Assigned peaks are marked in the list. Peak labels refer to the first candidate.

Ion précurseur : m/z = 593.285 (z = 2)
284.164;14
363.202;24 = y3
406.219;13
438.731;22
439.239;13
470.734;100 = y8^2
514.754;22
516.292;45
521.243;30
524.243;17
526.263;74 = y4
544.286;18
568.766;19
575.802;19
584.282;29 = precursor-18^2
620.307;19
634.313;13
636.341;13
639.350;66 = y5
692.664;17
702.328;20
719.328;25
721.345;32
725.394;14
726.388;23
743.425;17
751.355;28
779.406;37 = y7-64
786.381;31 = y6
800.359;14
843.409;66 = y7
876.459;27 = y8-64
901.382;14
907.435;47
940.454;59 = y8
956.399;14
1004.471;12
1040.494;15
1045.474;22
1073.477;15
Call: TGSPGM[Oxidation]IYSTR
Estimated confidence: 99%
Calculated mass: 1184.5496 Da | Backbone bonds with an ion: 6 of 10 | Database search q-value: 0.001 | From protein: Voltage-gated potassium channel subunit beta-2 (KCNAB2, Q13303) | Precursor neutral mass: 1184.555 Da | Termini: one end was not made by the enzyme | Order taken from the database: T1-S3, S9-R11

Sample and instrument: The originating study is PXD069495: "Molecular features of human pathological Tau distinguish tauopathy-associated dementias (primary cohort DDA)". Source organism: Homo sapiens. Experimental condition: material: cerebral cortex; clinical group: Alzheimer disease; extract: sarkosyl-insoluble fraction. For digestion, trypsin was used. Spectra were acquired on timsTOF Pro.